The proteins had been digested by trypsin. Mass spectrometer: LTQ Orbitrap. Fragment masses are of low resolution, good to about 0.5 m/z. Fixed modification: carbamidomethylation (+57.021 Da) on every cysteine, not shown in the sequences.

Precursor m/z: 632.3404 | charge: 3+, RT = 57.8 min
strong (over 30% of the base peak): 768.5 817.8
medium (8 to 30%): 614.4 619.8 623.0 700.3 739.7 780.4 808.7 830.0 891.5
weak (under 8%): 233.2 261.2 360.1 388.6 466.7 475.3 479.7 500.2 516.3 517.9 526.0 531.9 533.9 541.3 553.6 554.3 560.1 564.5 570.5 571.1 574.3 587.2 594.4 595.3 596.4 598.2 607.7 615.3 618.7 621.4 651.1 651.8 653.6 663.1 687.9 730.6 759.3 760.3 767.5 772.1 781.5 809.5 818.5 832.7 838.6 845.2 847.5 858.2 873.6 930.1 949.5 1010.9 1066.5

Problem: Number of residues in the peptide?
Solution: The peptide has 16 residues.

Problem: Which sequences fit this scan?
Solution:
#1 IFVGGIK[+6.0201]EDTEEYNLR[+6.0201] (near certain, 99%)

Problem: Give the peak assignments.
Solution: 700.3 y5 | 739.7 y12++ | 768.5 y13++ | 817.8 y14++ | 891.5 y15++ | 261.2 b2 | 587.2 b6 | 1066.5 b10 | 533.9 b10++ | 598.2 b11++

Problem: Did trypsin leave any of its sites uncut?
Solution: Count: 0.

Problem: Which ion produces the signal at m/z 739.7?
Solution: m/z 739.7 = y12++; the last 12 residues (GIKEDTEEYNLR), charge 2+.

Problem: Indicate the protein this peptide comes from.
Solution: Heterogeneous nuclear ribonucleoprotein A3 (Hnrnpa3, Q8BG05), residues 128 to 143; it is shared, with other genes numbering 1.